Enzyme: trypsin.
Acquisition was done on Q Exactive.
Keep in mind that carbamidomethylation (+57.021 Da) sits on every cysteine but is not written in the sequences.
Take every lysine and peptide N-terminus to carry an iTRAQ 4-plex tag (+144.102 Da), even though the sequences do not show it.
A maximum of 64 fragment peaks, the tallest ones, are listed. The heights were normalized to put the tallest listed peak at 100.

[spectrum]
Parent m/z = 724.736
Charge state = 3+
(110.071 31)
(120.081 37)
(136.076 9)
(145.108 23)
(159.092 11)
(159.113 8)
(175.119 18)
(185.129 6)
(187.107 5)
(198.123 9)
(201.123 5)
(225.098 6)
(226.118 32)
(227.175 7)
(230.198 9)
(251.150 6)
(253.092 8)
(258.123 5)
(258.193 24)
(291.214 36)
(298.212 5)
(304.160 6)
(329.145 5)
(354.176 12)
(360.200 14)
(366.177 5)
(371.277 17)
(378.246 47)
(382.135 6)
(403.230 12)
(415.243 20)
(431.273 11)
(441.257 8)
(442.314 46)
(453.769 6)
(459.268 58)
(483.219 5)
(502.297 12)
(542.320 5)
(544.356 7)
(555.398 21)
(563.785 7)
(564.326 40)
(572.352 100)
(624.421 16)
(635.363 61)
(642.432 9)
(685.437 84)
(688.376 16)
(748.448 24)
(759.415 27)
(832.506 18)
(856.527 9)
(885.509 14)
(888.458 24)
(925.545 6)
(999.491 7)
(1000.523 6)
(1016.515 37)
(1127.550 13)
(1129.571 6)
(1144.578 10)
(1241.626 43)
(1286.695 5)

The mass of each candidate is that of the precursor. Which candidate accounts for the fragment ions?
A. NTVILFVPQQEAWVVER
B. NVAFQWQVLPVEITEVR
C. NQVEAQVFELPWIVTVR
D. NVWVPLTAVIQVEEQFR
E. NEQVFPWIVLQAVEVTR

Candidate A, NTVILFVPQQEAWVVER.

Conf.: confident, 99%
Ion assignments: b4 at 572.352, b5 at 685.437, b3 at 459.268, y10 at 1241.626, imm F at 120.081, y8 at 1016.515, internal PQ at 226.118, y6 at 759.415, y7 at 888.458, cleaved tag at 145.108, b6 at 832.506, y1 at 175.119, y5 at 688.376, b2 at 360.200, y9-NH3 at 1127.550, y4 at 502.297, internal PQQ at 354.176, y3 at 403.230, a3 at 431.273, imm W at 159.092, y9 at 1144.578, internal PQ-CO at 198.123, b3-H2O at 441.257, y9-H2O^2 at 563.785, y8-NH3 at 999.491, a4 at 544.356, internal IL at 227.175, y2 at 304.160, internal TV at 201.123, internal PQQE at 483.219, internal QEA at 329.145, internal AW at 258.123